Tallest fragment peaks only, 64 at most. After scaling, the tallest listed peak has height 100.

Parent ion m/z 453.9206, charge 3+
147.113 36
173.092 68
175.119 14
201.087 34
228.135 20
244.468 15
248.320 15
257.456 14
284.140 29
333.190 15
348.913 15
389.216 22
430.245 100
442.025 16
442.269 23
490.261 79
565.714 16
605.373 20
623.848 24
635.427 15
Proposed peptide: LNLTVETVTGGQK (90%)
PTMs: none
Mass error: -0.4 ppm
Share of listed intensity explained: 30%
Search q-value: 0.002
Stretches of unproven order: L1-N2, L3-T4, V5-V8, G10-Q12
Identified fragments:
147.113 → y1
228.135 → b2
389.216 → y4
442.269 → b4
490.261 → y5

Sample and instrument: Source species: Caenorhabditis elegans. Sample conditions: material: whole worm lysate, RNA bait pulldown; time: gravid adult; medium: NGM plates with E. coli HB101. The proteins had been digested by trypsin. Data acquired on Q Exactive. Fragment m/z values are singly charged equivalents where a charge could be assigned, and as recorded otherwise.